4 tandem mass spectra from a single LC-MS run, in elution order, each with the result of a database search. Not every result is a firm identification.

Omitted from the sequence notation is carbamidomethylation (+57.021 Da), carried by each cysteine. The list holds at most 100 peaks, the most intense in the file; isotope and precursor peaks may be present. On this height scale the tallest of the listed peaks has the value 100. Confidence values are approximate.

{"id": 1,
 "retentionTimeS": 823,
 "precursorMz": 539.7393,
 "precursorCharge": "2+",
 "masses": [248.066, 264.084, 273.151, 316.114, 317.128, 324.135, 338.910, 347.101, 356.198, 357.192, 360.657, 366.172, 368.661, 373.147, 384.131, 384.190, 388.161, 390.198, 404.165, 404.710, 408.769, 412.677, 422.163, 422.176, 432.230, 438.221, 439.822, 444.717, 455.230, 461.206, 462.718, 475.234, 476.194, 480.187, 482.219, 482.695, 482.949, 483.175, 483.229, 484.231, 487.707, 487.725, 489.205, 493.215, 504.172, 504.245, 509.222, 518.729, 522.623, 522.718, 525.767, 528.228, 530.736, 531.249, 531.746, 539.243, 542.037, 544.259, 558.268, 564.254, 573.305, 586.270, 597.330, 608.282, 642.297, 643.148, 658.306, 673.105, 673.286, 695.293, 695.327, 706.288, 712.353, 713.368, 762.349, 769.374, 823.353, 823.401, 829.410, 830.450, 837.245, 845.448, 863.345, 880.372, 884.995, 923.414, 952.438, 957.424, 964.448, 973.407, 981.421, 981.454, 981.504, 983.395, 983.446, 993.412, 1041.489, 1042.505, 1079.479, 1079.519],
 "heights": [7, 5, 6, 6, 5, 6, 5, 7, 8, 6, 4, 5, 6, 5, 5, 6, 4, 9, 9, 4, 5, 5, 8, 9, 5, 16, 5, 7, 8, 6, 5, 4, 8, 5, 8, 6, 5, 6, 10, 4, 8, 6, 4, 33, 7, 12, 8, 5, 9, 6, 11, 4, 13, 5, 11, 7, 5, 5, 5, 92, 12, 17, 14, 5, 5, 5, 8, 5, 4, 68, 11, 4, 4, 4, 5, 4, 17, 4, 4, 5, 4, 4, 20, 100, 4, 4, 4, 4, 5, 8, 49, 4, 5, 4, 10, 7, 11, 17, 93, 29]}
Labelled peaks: y3 +SCR at 422.18, y4 +A at 493.22, y5 +A at 564.25, y6 +M at 695.29, y7 +Q at 823.35, y8 +G at 880.37, y9 +T at 981.42, b4 at 384.19, b6 +MA at 586.27, y3-H2O at 404.17, y4-NH3 at 476.19, y8-NH3 at 863.35, y9-NH3^2 at 482.70, b4-H2O at 366.17, a6 at 558.27, parent-H2O^2 at 530.74, GQM internal at 317.13, GQMA internal at 388.16
What it could be: {"PTGQMAASCR": "confident, 99%"}
Modified residues: only the fixed ones
Precursor neutral mass: 1077.464 Da
Order not fixed by the main ion series: S8-R10

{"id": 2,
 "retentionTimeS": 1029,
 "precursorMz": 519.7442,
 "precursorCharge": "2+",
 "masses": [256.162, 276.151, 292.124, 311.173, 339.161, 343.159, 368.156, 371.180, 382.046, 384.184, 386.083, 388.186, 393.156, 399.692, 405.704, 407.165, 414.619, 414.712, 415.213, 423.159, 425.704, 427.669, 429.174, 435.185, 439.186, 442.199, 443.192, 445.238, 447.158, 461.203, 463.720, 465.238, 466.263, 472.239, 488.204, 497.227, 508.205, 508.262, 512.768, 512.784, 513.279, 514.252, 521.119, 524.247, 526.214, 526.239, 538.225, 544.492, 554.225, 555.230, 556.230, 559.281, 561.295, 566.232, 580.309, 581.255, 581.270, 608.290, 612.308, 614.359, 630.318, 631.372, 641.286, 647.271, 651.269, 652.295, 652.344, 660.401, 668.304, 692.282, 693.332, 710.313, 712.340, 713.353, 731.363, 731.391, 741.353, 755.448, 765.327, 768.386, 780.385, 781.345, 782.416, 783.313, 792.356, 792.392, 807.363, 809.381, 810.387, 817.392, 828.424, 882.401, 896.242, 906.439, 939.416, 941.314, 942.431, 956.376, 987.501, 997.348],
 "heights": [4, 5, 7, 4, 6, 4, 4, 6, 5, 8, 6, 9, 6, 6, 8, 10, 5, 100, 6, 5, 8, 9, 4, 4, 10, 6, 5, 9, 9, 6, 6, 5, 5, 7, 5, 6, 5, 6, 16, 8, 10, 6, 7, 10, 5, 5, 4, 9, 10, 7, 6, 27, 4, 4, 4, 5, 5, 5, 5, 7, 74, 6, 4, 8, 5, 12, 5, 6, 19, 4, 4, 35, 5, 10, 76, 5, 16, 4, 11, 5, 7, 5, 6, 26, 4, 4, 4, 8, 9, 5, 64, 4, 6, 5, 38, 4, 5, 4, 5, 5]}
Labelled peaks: y7 at 668.30, y8 +D at 783.31, y9 +V at 882.40, y10 +G at 939.42, b3 +VGV at 256.16, b8 at 809.38, b9 +P at 906.44, y8-H2O at 765.33, y10-H2O^2 at 461.20
What it could be: {"VGVDATHEPGG": "likely, 75%"}
Precursor neutral mass: 1037.474 Da

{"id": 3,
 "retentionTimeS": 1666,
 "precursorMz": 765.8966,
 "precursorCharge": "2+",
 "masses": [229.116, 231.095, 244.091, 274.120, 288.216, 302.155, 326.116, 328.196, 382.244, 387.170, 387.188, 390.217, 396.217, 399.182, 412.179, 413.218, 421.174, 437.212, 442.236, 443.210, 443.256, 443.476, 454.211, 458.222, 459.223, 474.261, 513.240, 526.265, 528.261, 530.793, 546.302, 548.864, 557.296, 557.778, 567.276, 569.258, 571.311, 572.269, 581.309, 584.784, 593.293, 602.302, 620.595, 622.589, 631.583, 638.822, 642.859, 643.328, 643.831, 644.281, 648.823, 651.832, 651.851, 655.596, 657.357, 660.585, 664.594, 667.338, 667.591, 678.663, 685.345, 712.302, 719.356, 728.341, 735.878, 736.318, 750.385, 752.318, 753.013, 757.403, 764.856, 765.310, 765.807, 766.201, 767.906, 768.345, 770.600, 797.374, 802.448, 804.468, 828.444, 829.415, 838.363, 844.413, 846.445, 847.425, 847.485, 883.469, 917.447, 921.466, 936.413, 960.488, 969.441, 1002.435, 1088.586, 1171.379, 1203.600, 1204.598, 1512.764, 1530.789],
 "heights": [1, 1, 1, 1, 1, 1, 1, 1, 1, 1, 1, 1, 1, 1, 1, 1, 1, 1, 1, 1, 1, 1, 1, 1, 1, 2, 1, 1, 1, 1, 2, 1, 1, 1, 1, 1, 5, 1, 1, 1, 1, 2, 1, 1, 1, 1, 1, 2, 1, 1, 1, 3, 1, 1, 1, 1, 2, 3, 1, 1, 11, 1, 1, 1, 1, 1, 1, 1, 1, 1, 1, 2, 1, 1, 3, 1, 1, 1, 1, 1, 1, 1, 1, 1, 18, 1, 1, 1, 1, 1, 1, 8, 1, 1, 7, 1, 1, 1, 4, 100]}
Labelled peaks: y4 at 474.26, y8 at 846.45, y9 +N at 960.49, y10 +K at 1088.59, y11 +D at 1203.60, y11^2 at 602.30, y12^2 +V at 651.83, b2 +ID at 229.12, b4 +VD at 443.21, b5 +K at 571.31, b6 +N at 685.35, b11^2 at 557.78, y8-NH3 at 829.42, y11-H2O^2 at 593.29, y12-NH3^2 at 643.33, b6-H2O at 667.34, b9-NH3 at 969.44, parent at 1530.79, DVDK internal at 458.22, y12-NH3^2 isotope at 643.83
What it could be: {"IDVDKNPGFAGQ[Deamidated]LR": "probable, 85%"}
Modified residues: deamidation on Q12
Precursor neutral mass: 1529.779 Da
Order not fixed by the main ion series: I1-D2, P7-A10, Q12-R14

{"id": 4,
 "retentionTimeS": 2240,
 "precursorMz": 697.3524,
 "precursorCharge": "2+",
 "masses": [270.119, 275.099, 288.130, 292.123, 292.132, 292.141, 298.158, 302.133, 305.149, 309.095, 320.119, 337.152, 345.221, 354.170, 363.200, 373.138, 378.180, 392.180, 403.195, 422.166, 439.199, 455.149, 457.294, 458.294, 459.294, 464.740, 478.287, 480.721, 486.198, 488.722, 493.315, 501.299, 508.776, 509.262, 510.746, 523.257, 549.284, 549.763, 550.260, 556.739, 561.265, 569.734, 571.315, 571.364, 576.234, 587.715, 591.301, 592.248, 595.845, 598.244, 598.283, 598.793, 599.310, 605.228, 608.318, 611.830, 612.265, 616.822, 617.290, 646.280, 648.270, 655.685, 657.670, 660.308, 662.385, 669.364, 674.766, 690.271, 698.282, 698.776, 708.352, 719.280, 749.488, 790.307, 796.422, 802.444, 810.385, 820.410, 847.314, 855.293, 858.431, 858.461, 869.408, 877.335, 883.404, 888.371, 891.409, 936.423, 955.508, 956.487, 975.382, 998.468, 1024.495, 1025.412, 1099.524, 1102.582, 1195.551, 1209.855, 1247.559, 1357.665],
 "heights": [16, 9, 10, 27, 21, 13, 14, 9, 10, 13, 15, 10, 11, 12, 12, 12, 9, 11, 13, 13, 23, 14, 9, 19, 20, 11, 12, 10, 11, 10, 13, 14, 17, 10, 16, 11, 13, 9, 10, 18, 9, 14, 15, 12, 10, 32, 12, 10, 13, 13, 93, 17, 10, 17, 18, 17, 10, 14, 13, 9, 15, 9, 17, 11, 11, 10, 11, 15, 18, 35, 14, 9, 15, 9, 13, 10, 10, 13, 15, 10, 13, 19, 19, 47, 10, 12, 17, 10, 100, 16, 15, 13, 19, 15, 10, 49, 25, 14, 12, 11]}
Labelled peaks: y4 at 458.29, y8 at 858.46, y9 +P at 955.51, y10 +F at 1102.58, b2 +YQ at 292.13, b3 +F at 439.20, b8 at 936.42, b2-NH3 at 275.10, b3-NH3 at 422.17, b5-NH3 at 576.23
What it could be: {"YQFPGDDIPITK": "possible, 60%"}
Precursor neutral mass: 1392.690 Da

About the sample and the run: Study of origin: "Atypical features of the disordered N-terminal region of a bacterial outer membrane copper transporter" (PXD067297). The sample is from Caulobacter vibrioides NA1000. Conditions of this sample: strain: NA1000; medium: PYE. Digestion enzyme: trypsin. Mass spectrometer: timsTOF Pro.